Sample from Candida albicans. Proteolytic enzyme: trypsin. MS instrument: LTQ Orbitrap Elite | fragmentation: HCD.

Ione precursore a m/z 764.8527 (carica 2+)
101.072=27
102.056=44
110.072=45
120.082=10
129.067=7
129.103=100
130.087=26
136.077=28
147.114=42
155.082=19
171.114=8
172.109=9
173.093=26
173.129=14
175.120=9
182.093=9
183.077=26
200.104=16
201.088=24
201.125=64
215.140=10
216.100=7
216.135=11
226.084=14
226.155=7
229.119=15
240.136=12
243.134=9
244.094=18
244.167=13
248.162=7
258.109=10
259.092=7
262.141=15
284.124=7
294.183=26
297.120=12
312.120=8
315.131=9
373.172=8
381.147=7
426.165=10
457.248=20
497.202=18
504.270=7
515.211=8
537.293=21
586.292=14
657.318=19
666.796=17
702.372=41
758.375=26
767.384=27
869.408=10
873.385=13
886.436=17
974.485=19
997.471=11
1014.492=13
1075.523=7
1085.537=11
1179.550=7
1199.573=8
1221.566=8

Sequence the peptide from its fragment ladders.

The precursor is at m/z 764.8527, its charge is 2+, and its neutral mass is 1527.691 Da.

y series | from C-terminus | start H2O + H+ (19.018):
y1 147.114: +128.096 = K
y2 294.183: +147.069 = F
y3 457.248: +163.065 = Y
y4 586.292: +129.044 = E
y5 657.318: +71.026 = A
y6 758.375: +101.057 = T
y7 886.436: +128.061 = Q
y8 1014.492: +128.056 = Q
y9 1085.537: +71.045 = A
y10 1199.573: +114.036 = N
From the end of the y ladder to the whole peptide (MH+): 329.13 = an unresolved gap

From the N-terminus, the b series, with one proton (1.007) as its origin:
b2 201.088: +200.081 = a mass that would fit A + E
b ion 515.211: +314.123 = a mass that would fit Q + W

Joining the ladders at b 201.088 and y 1199.573: 129.04 = E

Reading, N- to C-terminus: <200.081>ENAQQTAEYFK (unresolved stretches are given as masses).

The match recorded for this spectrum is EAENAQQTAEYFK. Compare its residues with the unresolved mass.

The gap of 200.081 is EA, calculated 200.080.
Peptide mass: 1527.684 Da (calculated).

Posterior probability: 99%
Peak annotations:
  129.10 y1-H2O
  102.06 a1
  147.11 y1
  136.08 imm(Y)
  101.07 imm(Q)
  173.09 a2
  294.18 y2
  130.09 y1-NH3
  758.38 y6
  183.08 b2-H2O
  201.09 b2
  457.25 y3
  657.32 y5
  497.20 b5-H2O
  886.44 y7
  586.29 y4
  1014.49 y8
  297.12 internal-AEN-H2O
  1085.54 y9
  997.47 y8-NH3
  869.41 y7-NH3
  120.08 imm(F)
  426.17 b4-H2O
  315.13 internal-AEN
  515.21 b5
  312.12 b3-H2O
  1199.57 y10